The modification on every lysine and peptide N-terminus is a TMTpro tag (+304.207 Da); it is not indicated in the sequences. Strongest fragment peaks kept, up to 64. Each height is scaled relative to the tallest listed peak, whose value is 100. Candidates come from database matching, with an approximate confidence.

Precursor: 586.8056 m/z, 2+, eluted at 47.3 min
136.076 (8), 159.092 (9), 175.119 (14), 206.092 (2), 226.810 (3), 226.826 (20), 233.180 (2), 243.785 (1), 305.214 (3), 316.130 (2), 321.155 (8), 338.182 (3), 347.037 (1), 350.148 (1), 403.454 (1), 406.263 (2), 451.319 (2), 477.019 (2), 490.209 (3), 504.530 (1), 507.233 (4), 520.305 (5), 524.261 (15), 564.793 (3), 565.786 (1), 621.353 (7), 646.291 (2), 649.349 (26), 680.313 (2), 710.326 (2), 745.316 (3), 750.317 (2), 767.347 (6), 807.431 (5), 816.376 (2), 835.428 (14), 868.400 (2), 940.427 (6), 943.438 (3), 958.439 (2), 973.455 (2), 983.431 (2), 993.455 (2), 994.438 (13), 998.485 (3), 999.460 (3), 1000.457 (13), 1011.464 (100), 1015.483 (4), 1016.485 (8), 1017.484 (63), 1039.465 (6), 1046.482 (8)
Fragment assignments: 136.076 -> immonium Y; 159.092 -> immonium W; 175.119 -> y1; 305.214 -> tag ion; 321.155 -> y2-NH3; 338.182 -> y2; 406.263 -> b1; 507.233 -> y3-NH3; 520.305 -> b3; 524.261 -> y3; 621.353 -> a4; 649.349 -> b4; 710.326 -> y5; 750.317 -> y6-NH3; 767.347 -> y6; 807.431 -> a5; 835.428 -> b5; 998.485 -> b6
Peptide call: TGGEWYR
Probability: 99%
Elemental formula: C47[13C]7H78N12[15N]2O15
Calculated mass: 1171.5947 Da
Cleavages seen: 6 of 6
Measured neutral mass: 1171.597 Da

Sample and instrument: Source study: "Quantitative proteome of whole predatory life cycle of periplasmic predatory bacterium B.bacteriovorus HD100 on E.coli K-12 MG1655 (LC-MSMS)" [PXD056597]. This sample is of Bdellovibrio bacteriovorus HD100 origin. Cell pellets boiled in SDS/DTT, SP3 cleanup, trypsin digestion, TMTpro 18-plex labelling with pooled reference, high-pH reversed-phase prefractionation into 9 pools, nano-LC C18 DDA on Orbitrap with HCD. The sample: strain: HD100 and K-12 MG1655; material: cell pellet; genotype: wild type; medium: Ca/HEPES buffer. enzyme=trypsin. Mass spectrometer used: Orbitrap Fusion Lumos.